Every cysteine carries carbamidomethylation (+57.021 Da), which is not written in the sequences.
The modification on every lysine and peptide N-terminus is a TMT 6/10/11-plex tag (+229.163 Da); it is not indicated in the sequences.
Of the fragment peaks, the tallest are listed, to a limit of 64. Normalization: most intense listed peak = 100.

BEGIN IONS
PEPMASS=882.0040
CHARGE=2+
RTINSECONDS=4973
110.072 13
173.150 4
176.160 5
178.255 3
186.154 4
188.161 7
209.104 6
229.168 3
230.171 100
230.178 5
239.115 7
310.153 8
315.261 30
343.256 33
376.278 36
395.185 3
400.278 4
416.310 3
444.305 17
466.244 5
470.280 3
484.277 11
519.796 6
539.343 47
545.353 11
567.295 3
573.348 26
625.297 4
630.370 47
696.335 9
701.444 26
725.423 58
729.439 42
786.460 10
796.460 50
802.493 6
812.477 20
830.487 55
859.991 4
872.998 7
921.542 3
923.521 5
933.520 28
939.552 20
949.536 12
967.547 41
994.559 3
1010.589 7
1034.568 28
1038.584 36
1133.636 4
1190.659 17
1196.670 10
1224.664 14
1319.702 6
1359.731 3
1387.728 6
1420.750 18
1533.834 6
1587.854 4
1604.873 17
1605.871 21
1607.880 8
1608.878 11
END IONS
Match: ITEGVTHAWYK
Probability: 99%
Modifications: only the fixed ones
Formula: C77[13C]8H129N17[15N]2O21
Mass error: +6.5 ppm
Bond coverage: 10 of 10
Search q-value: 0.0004
Source protein: Hydrogen:quinone oxidoreductase (Dhaf_2742, B8FWF6)
Position in protein: 298-308
Residues the ladder does not order: none
Ions assigned:
110.072: H immonium
209.104: internal-HA
230.171: whole tag
239.115: internal-TH
310.153: internal-THA
315.261: a1
343.256: b1
376.278: y1
395.185: internal-HAW
416.310: a2
444.305: b2
484.277: b7++
519.796: b8++
539.343: y2
545.353: a3
573.348: b3
630.370: b4
701.444: a5
725.423: y3
729.439: b5
796.460: y4
802.493: a6
812.477: b6-H2O
830.487: b6
872.998: prec-H2O++
933.520: y5
939.552: a7
949.536: b7-H2O
967.547: b7
1010.589: a8
1034.568: y6
1038.584: b8
1133.636: y7
1190.659: y8
1196.670: a9
1224.664: b9
1319.702: y9
1359.731: a10
1387.728: b10
1420.750: y10

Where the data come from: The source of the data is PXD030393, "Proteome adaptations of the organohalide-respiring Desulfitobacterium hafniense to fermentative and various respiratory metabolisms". Source species: Desulfitobacterium hafniense DCB-2. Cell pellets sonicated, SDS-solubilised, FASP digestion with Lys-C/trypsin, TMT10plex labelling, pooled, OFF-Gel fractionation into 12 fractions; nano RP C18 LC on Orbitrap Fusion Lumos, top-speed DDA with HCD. Peptides were generated by digestion with trypsin. For these measurements the instrument was Orbitrap Fusion Lumos and fragmentation was done by HCD.